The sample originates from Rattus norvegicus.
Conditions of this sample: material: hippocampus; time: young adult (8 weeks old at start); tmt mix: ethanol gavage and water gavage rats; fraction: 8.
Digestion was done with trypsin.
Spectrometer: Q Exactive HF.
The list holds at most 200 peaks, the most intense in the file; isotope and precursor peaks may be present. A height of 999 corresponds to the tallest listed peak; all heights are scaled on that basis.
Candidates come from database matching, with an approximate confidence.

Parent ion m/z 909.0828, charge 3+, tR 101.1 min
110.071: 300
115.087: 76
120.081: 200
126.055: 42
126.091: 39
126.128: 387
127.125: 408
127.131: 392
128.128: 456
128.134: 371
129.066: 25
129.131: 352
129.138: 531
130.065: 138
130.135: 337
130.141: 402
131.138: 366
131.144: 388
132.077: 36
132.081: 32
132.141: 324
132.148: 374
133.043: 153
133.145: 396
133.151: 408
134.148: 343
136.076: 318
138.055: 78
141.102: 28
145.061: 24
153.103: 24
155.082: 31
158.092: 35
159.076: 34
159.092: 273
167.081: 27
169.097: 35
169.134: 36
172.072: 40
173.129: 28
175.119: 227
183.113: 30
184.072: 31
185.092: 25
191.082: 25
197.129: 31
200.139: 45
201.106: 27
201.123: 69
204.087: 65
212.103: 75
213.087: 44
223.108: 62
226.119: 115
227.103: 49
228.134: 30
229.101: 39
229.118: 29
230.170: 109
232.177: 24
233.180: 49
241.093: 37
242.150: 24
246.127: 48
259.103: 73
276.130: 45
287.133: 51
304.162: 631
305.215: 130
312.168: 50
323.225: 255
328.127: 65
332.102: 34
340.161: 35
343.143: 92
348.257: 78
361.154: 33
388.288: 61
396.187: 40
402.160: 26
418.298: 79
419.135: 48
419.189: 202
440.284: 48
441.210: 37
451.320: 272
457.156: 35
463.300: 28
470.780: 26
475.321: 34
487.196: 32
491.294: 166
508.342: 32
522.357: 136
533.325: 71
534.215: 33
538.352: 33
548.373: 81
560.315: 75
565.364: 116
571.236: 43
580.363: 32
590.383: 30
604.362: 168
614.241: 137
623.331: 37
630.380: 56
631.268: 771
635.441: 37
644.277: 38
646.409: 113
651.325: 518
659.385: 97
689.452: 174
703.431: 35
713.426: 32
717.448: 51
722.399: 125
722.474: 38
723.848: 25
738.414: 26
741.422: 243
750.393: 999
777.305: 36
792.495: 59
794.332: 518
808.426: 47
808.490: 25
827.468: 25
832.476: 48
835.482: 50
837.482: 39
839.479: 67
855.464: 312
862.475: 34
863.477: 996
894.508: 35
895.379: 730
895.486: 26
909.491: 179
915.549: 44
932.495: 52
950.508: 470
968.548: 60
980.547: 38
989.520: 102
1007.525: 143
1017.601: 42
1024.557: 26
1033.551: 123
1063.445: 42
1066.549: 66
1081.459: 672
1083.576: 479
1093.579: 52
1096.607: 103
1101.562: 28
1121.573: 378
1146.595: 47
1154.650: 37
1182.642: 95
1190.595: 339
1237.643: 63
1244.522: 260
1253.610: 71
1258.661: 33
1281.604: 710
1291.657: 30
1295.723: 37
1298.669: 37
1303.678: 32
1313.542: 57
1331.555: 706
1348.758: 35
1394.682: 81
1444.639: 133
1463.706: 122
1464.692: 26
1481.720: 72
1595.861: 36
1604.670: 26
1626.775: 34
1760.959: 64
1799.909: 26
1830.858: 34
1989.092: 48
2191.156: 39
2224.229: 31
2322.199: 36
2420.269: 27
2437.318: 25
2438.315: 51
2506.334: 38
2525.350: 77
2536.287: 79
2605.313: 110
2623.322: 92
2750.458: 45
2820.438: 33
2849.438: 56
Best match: [TMTpro]-WC[Carbamidomethyl]VLSGNC[Carbamidomethyl]ISYWTYPDDER
Reliability: almost certain, 99%
Formula: C115[13C]7H174N28[15N]2O37S2; Monoisotopic mass: 2724.2273 Da; Mass error: -0.3 ppm; Bonds covered: 18 of 18; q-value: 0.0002; Measured neutral mass: 2724.227 Da; Stretches of unproven order: none
Identified fragments: b3 = 750.393, b4 = 863.477, y5 = 631.268, y7 = 895.379, b8 = 1281.604, y10 = 1331.555, y8 = 1081.459, y2 = 304.162, reporter = 129.138, b2 = 651.325, y6 = 794.332, b5 = 950.508, reporter = 128.128, reporter = 133.151, reporter = 127.125, reporter = 130.141, reporter = 133.145, reporter = 127.131, reporter = 131.144, reporter = 126.128, b7 = 1121.573, reporter = 132.148, reporter = 128.134, reporter = 131.138, reporter = 129.131, reporter = 134.148, reporter = 130.135, reporter = 132.141, immonium Y = 136.076, immonium W = 159.092, y9 = 1244.522, y1 = 175.119, y3 = 419.189, b1 = 491.294, immonium C(cam) = 133.043, b6 = 1007.525, y5-NH3 = 614.241, y11 = 1444.639, intact tag = 305.215, a3 = 722.399, b10-H2O = 1463.706, b6-H2O = 989.520, int C[Carbamidomethyl]IS-H2O = 343.143, b9 = 1394.682, int SGN = 259.103, b10 = 1481.720, a8 = 1253.610, int LS = 201.123, y10-H2O = 1313.542, b5-H2O = 932.495, a7 = 1093.579, y2-NH3 = 287.133, a4 = 835.482, int SGNC[Carbamidomethyl] = 419.135, int PD = 213.087, y8-H2O = 1063.445, int GN = 172.072, int SGN-H2O = 241.093, a2 = 623.331, y6-NH3 = 777.305, int PDDE = 457.156, y1-NH3 = 158.092, int GNC[Carbamidomethyl] = 332.102, b12 = 1830.858, b11-H2O = 1626.775, int C[Carbamidomethyl]IS = 361.154, y4 = 534.215, int LS-H2O = 183.113, a1 = 463.300, int LS-CO = 173.129, y12 = 1604.670, y3-NH3 = 402.160, int PD-CO = 185.092, int SG = 145.061